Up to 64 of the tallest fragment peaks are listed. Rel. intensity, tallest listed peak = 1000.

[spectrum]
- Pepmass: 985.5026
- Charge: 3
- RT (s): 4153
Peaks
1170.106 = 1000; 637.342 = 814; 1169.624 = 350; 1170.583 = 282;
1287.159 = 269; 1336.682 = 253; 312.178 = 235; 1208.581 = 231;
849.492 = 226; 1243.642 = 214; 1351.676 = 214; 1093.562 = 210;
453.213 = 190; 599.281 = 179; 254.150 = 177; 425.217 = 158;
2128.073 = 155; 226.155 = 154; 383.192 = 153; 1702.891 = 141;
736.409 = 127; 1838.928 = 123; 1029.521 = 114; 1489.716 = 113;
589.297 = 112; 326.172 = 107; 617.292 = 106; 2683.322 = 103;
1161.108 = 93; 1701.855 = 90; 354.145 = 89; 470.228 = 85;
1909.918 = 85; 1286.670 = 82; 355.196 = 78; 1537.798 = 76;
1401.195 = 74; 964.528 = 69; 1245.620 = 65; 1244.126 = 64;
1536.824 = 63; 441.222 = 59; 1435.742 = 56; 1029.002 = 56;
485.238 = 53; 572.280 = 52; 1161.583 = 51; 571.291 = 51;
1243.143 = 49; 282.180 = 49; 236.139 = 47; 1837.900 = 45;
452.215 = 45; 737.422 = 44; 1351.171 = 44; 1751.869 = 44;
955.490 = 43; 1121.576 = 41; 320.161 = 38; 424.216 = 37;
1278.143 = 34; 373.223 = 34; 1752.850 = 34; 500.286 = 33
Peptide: GPVESFPLAFASSQTVKDEDIVPVEHR (99%)
Modifications: none
Elemental formula: C132H204N34O43
Precursor mass error: +1.3 ppm
Matched intensity: 57%
Cleavages seen: 20 of 26
Source protein: 7alpha-cephem-methoxylase P8 chain (SMACR_02342, A0A8S8ZXA4)
Species: Sordaria macrospora
Precursor neutral mass: 2953.486 Da
Peaks accounted for: 226.16 a_3 | 236.14 b_3-H2O | 254.15 b_3 | 282.18 int(PLA) | 312.18 y_2 | 326.17 int(PVE) | 355.20 a_4 | 383.19 b_4 | 441.22 y_3 | 452.22 b_5-H2O | 470.23 b_5 | 500.29 int(PLAFA) | 589.30 a_6 | 599.28 b_6-H2O | 617.29 b_6 | 637.34 y_5 | 736.41 y_6 | 849.49 y_7 | 955.49 y_17^2 | 964.53 y_8 | 1029.00 y_18^2 | 1093.56 y_9 | 1161.11 y_21-NH3^2 | 1169.62 y_21^2 | 1208.58 y_10 | 1243.14 y_22^2 | 1278.14 y_23-NH3^2 | 1286.67 y_23^2 | 1336.68 y_11 | 1351.17 y_24^2 | 1435.74 y_12 | 1536.82 y_13 | 1751.87 y_15 | 1838.93 y_16 | 2128.07 y_19 | 2683.32 y_24-H2O

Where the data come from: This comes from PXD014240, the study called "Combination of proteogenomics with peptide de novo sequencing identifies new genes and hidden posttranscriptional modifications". The biological source of the sample is Sordaria macrospora. Sample conditions: strain: R19027 (wild type); genotype: wild type; genome: PRJNA391581; material: mycelium; time: 7 days; medium: BMM liquid medium; method: trypsin digestion, pH 8. Proteolysis: trypsin.